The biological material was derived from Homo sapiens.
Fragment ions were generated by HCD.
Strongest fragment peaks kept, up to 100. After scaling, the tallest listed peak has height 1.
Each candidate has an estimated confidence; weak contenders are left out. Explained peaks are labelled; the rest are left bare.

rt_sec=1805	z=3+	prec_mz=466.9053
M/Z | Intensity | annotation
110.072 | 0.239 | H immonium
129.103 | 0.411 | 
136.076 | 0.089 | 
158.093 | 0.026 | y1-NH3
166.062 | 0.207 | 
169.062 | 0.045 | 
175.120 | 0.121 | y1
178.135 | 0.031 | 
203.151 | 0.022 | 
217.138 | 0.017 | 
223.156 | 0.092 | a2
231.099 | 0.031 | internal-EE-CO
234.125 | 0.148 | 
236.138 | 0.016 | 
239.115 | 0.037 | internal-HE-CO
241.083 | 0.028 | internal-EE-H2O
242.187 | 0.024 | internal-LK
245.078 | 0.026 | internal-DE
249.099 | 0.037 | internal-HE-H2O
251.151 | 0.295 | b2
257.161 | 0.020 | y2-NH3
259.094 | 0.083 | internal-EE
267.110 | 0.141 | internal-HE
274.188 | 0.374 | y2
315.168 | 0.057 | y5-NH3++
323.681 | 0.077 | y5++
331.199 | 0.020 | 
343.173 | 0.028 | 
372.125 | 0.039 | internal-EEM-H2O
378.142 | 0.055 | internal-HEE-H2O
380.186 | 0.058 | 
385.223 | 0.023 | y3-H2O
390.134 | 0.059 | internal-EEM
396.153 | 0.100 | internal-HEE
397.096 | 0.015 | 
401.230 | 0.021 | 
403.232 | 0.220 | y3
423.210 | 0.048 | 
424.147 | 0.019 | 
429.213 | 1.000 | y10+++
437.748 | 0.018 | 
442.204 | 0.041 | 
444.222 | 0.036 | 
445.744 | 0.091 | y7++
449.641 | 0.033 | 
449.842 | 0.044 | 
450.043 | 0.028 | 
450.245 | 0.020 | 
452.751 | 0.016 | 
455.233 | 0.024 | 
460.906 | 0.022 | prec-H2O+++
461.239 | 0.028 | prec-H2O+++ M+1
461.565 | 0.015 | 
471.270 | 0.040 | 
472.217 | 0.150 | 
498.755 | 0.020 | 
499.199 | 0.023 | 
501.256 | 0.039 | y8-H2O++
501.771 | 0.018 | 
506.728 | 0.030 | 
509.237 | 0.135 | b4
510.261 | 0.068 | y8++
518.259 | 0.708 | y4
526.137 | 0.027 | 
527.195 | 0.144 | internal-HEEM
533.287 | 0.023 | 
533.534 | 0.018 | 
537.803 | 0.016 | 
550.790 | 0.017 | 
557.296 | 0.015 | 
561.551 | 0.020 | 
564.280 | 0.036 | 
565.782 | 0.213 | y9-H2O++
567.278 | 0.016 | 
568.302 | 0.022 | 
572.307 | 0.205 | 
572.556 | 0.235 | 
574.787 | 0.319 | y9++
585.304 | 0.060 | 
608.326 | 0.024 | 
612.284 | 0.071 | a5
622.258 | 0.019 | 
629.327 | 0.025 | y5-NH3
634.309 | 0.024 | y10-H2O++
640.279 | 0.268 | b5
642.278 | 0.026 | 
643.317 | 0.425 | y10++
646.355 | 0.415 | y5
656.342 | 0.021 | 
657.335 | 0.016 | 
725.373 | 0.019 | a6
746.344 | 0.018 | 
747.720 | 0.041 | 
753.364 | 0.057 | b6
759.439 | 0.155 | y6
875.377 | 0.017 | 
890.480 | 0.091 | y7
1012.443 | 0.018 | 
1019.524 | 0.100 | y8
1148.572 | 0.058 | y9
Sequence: IHEEMLKDEVR
Conf.: secure
Elemental formula: C59H99N17O20S | Monoisotopic mass: 1397.6973 Da | Bond coverage: 10 of 10 | Residues the ladder does not order: none